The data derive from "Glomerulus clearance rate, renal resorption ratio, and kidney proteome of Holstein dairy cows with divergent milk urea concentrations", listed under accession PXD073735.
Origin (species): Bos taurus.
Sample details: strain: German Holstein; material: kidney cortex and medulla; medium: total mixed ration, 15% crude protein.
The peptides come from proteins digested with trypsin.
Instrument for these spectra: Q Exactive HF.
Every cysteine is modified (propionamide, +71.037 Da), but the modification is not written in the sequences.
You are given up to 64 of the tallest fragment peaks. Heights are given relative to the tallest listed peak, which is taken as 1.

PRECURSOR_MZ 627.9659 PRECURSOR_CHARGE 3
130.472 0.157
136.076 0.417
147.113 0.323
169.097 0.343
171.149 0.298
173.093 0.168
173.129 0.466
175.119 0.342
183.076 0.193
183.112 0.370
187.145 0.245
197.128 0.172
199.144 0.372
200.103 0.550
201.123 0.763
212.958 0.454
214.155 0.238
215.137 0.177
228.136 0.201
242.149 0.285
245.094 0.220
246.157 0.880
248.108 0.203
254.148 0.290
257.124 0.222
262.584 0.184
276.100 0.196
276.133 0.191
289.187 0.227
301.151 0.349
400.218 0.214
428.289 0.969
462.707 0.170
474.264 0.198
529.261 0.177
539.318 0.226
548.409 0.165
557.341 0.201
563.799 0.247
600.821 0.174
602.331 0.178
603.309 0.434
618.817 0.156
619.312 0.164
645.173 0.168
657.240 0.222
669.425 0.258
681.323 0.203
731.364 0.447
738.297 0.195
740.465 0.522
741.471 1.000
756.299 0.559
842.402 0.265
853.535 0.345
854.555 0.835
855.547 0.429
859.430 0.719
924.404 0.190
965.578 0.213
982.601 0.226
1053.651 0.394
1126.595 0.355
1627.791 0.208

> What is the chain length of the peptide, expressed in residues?
A total of 16 residues.

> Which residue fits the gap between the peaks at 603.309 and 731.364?
The interval measures 128.055 and matches glutamine (Q), residue mass 128.059.

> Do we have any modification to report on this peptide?
Yes. Modification(s): oxidation on M5.

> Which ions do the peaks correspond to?
y1 at 175.119, y2 at 246.157, a2 at 248.108, b2 at 276.100, y4 at 474.264, y10²⁺ at 563.799, y5 at 603.309, b5 at 657.240, y6 at 731.364, b6-H2O at 738.297, b6 at 756.299, y7-NH3 at 842.402, y7 at 859.430, b8 at 924.404, y10 at 1126.595

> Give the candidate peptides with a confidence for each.
TCFSM[Oxidation]VPAVQQELDAR
Reliability: 0.99
Other candidates: none

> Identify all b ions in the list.
b2, b5, b6 and b8.